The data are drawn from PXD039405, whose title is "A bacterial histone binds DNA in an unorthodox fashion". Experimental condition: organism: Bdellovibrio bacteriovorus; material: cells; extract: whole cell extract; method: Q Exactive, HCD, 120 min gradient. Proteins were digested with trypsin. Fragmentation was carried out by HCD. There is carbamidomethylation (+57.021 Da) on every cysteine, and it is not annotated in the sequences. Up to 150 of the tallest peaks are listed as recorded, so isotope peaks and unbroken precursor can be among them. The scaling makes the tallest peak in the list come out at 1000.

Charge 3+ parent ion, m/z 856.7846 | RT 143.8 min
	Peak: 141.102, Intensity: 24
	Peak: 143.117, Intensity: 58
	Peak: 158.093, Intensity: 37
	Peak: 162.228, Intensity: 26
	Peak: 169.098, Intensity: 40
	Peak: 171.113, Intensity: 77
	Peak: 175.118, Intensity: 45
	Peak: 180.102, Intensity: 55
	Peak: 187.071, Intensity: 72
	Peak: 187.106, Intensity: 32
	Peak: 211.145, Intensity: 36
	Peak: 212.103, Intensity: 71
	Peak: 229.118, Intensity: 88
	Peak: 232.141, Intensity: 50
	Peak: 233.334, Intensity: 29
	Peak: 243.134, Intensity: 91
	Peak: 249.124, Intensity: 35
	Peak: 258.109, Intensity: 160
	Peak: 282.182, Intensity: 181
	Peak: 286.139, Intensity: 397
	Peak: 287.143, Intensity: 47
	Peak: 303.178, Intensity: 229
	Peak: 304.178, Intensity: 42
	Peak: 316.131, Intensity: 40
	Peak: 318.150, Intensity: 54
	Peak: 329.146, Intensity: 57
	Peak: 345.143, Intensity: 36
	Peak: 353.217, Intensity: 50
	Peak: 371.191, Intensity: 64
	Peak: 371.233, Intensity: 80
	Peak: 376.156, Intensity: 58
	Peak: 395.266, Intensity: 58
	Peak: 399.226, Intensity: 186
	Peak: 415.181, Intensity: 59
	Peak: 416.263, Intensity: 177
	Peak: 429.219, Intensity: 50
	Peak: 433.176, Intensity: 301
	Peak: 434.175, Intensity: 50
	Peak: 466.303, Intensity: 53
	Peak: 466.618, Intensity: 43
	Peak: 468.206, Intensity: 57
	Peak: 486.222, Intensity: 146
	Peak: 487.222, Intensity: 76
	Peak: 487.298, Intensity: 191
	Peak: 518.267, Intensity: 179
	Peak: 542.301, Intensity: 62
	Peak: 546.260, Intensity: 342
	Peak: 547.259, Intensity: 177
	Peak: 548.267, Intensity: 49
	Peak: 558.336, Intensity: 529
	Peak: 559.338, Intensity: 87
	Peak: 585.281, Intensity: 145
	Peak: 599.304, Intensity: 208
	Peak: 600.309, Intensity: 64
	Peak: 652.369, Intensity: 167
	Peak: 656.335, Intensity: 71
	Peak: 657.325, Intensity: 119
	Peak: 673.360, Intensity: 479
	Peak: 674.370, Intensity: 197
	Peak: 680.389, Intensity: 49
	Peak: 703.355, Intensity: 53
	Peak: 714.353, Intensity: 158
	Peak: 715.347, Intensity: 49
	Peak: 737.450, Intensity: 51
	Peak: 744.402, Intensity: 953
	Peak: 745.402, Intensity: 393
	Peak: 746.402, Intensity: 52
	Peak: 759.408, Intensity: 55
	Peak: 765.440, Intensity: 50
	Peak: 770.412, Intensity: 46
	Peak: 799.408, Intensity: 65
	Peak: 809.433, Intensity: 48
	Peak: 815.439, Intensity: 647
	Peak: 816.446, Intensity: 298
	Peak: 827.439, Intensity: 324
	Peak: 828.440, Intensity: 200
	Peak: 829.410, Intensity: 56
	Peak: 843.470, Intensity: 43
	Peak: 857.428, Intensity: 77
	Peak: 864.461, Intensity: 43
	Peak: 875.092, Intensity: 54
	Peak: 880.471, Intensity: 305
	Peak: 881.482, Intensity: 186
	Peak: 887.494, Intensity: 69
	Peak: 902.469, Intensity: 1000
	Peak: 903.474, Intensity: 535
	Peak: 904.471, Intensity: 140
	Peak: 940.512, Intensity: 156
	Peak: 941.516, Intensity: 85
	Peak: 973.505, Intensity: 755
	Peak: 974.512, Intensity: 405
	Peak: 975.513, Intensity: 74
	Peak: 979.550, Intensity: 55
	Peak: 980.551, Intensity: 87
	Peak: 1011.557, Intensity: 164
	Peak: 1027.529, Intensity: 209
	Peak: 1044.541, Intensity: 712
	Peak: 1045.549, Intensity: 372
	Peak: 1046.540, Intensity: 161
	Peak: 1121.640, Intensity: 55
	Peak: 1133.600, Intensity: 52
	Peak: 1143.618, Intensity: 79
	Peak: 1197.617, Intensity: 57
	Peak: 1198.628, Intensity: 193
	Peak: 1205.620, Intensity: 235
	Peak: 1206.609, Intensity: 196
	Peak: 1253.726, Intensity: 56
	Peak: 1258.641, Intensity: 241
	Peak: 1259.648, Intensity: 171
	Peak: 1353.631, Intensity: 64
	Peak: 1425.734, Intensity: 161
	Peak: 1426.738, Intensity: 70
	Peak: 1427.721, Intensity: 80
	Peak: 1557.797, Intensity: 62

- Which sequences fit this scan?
  - GIDIM(ox)PAIIAGEIDVAASAADAAIAGR (confident, 99%)

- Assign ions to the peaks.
  y1+ 175.118, y2+ 232.141, y3+ 303.178, y4+ 416.263, y5+ 487.298, y6+ 558.336, y7+ 673.360, y8+ 744.402, y9+ 815.439, y10+ 902.469, y11+ 973.505, y12+ 1044.541, y13+ 1143.618, y14+ 1258.641, y17+ 1557.797, b2+ 171.113, b3+ 286.139, b4+ 399.226, b5+ 546.260, b7+ 714.353, b8+ 827.439, b9+ 940.512, b10+ 1011.557, b12+ 1197.617, b14+ 1425.734, y1-NH3+ 158.093, y7-NH3+ 656.335, y12-NH3+ 1027.529, y24-NH3++ 1133.600, b8-H2O+ 809.433, a2+ 143.117, a5+ 518.267, internal PA-CO 141.102, internal PA 169.098, internal GE 187.071, internal ID 229.118, internal EI 243.134, internal AGE 258.109, internal PAI 282.182, internal M(ox)PA 316.131, internal AADA 329.146, internal SAAD 345.143, internal IAGE 371.191, internal DIM(ox) 376.156, internal PAII 395.266, internal GEID 415.181, internal IM(ox)PA 429.219, internal PAIIA 466.303, b3+ M+1 287.143, y3+ M+1 304.178, b5+ M+1 547.259, b5+ M+2 548.267, y6+ M+1 559.338, y7+ M+1 674.370, y8+ M+1 745.402, y8+ M+2 746.402, y9+ M+1 816.446, b8+ M+1 828.440, y10+ M+1 903.474, y10+ M+2 904.471, b9+ M+1 941.516, y11+ M+1 974.512, y11+ M+2 975.513, y12+ M+1 1045.549, y14+ M+1 1259.648, b14+ M+1 1426.738

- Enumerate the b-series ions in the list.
  b2, b3, b4, b5, b7, b8, b9, b10, b12 and b14.

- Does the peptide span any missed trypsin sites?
  Zero.

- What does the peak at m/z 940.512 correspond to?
  Peak m/z 940.512 -> b9+: the first 9 residues (GIDIMPAII), charge 1+.

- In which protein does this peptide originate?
  Myristoyl transferase (B9G79_05555, A0A1Z3N6P3, Bdellovibrio bacteriovorus), residues 81 to 107.